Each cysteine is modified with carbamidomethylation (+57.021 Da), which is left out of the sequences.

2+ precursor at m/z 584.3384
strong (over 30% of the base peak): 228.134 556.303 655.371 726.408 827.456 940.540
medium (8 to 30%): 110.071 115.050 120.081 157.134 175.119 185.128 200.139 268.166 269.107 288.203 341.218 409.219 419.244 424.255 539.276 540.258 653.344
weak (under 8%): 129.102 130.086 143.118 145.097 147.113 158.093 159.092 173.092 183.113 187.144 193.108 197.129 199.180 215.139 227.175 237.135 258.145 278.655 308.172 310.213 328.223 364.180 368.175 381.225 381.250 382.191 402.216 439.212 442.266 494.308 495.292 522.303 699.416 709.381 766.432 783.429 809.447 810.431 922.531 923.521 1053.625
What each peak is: {"175.119": "y1 +R", "288.203": "y2 +I", "419.244": "y3 +M", "556.303": "y4 +H", "655.371": "y5 +V", "726.408": "y6 +A", "827.456": "y7 +T", "940.540": "y8 +L", "1053.625": "y9 +I", "115.050": "b1 +[Carbamyl]-A", "228.134": "b2 +I", "341.218": "b3 +L", "442.266": "b4 +T", "158.093": "y1-NH3", "402.216": "y3-NH3", "539.276": "y4-NH3", "709.381": "y6-NH3", "809.447": "y7-H2O", "810.431": "y7-NH3", "922.531": "y8-H2O", "923.521": "y8-NH3", "424.255": "b4-H2O", "495.292": "b5-H2O", "200.139": "a2", "145.097": "int. TA-CO", "173.092": "int. TA", "187.144": "int. LT-CO", "197.129": "int. LT-H2O", "199.180": "int. IL-CO", "215.139": "int. LT", "227.175": "int. IL", "237.135": "int. VH", "269.107": "int. HM", "308.172": "int. AVH", "310.213": "int. ILT-H2O", "328.223": "int. ILT", "368.175": "int. VHM", "382.191": "int. HMI", "409.219": "int. TAVH", "439.212": "int. AVHM", "110.071": "imm(H)"}
Candidates:
1. [Carbamyl]-AILTAVHMIR | 99%
Chemical formula: C51H90N16O13S | Matched intensity: 84% | Protein's organism: Homo sapiens | Observed mass: 1166.662 Da | Order taken from the database: none

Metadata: The sample was prepared from Homo sapiens. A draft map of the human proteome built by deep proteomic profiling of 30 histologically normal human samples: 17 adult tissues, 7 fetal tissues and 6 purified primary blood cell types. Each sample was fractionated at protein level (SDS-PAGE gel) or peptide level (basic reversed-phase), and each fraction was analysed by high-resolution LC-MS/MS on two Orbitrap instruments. Sample details: clinical group: histologically normal; time: adult; material: CD4+ T cells; extract: basic reversed-phase peptide fractionation; method: basic reversed-phase fractionation, LTQ Orbitrap Velos; fraction: 03. Digested with trypsin. Fragmentation mode: HCD.